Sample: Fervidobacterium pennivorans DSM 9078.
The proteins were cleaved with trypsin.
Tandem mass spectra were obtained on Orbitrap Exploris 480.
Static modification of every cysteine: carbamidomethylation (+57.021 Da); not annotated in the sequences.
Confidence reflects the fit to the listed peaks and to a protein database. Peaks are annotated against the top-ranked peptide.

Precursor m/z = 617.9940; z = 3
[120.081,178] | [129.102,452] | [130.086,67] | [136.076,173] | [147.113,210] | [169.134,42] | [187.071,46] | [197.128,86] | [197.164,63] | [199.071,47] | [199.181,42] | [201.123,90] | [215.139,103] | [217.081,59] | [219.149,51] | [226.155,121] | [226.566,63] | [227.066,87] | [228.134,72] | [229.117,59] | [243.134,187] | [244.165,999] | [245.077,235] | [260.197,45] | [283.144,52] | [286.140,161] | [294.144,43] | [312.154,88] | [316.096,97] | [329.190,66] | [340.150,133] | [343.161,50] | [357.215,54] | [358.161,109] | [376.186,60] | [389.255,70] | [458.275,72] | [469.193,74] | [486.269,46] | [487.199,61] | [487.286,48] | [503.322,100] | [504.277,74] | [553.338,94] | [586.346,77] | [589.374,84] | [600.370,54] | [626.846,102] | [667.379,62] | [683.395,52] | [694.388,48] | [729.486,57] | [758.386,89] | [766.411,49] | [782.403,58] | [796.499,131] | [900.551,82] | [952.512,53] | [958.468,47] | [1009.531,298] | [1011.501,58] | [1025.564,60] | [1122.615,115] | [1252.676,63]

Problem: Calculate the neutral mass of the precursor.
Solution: The expression (m/z − 1.00728) × 3 evaluates to 1850.960 Da.

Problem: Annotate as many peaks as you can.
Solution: y1 +K = 147.113; y2 +P = 244.165; y4 +KD = 487.286; y5 +I = 600.370; y7 +PV = 796.499; y9 +DN = 1025.564; y12 +GGL = 1252.676; y12++ = 626.846; y13++ +I = 683.395; b2 +ED = 245.077; b3 +L = 358.161; b4 +E = 487.199; y1-H2O = 129.102; y1-NH3 = 130.086; y2-H2O = 226.155; y9-H2O++ = 504.277; b2-H2O = 227.066; b3-H2O = 340.150; b4-H2O = 469.193; a2 = 217.081; internal IGG = 228.134; internal GLD = 286.140; internal LDN = 343.161; internal IKD = 357.215; internal PVIKD = 553.338

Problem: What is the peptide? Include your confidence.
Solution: {"EDLEIGGLDNPVIKDPK": 0.99}

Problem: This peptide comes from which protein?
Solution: CRISPR system Cms endoribonuclease Csm3 (Ferpe_1552, H9UDM6), residues 29 to 45.

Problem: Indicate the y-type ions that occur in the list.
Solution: y1, y2, y4, y5, y7, y9, y12 and y13.

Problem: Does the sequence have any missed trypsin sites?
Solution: Missed after K14; count 1.

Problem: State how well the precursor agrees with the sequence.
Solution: With a calculated m/z of 617.9948, the error comes to -1.3 ppm.